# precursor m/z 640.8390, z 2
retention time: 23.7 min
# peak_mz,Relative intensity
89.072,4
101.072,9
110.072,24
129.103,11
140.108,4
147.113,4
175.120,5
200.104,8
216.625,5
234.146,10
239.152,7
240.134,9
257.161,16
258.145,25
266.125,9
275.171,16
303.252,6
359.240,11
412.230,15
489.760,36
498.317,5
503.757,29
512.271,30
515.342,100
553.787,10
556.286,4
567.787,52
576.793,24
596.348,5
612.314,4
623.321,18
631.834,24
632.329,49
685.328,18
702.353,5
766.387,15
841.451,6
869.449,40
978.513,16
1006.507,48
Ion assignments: immonium Q (101.072), immonium H (110.072), y1-H2O (129.103), y1 (147.113), b2 (200.104), y2-H2O (257.161), y2-NH3 (258.145), int(HQ) (266.125), y2 (275.171), y3 (412.230), b8 2+ (503.757), b5 (556.286), b9 2+ (567.787), y4 (596.348), parent-H2O 2+ (631.834), parent-NH3 2+ (632.329), b6 (685.328), a7 (841.451), b7 (869.449), a8 (978.513), b8 (1006.507)
Candidate sequences:
1. AQAREEK(prop)HQK (confidence 0.90)
Precursor mass error: +0.1 ppm | Intensity explained: 58% | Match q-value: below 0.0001 | Residues whose order the peaks leave open: A1-Q2, A3-E5

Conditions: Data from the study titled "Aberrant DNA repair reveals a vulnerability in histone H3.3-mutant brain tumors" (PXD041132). In terms of species, the sample is from Homo sapiens. Recorded for this sample: strain: U2OS; material: cells (histone gel bands from total extract). The protein sample was treated with trypsin for digestion. Instrument: Q Exactive HF, HCD.